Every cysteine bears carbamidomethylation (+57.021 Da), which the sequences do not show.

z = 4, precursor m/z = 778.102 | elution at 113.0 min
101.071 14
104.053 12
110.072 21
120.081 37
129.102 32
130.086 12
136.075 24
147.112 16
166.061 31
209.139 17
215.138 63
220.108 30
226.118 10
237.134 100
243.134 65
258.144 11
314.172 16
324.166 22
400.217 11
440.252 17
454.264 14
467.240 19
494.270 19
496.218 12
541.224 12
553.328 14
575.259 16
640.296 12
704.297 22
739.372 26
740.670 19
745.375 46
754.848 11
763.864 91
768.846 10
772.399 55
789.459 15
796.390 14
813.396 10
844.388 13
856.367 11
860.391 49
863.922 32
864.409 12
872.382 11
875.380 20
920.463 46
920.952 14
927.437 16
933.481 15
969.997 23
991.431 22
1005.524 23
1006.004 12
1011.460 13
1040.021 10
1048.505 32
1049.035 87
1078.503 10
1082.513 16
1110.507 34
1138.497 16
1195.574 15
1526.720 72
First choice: LEATQDMTPSSKAPQEADAFMGVESGHM[Oxidation]K, probability 0.90
Formula: C129H205N35O48S3; Backbone bonds with an ion: 11 of 28; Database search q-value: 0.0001; Protein match: Microtubule-associated protein 2 (MAP2, P11137); Species: Homo sapiens; Observed mass: 3108.379 Da
Peak annotations:
ion	m/z
immonium Q	101.07
immonium M	104.05
immonium H	110.07
immonium F	120.08
y1-H2O	129.10
y1-NH3	130.09
y1	147.11
a2	215.14
b2	243.13
b3	314.17
int PSSK	400.22
y9^2	496.22
int PQEAD	541.22
y5	575.26
b6-H2O	640.30
y6	704.30
y7-CH4SO	739.37
y21^3	740.67
y8-CH4SO	796.39
y24^3	856.37
y8	860.39
b8-H2O	872.38
y16^2	875.38
y9-CH4SO	927.44
y9	991.43
y21-CH4SO^2	1078.50
y21^2	1110.51
y10	1138.50

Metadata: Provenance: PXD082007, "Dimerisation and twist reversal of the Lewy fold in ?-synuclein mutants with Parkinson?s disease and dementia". Organism(s): Homo sapiens. Experimental condition: material: brain; extract: sarkosyl-insoluble fraction; clinical group: Parkinson's disease; method: label-free LC-MS/MS, Q Exactive Plus. Proteolysis was carried out with trypsin. Fragmentation by HCD.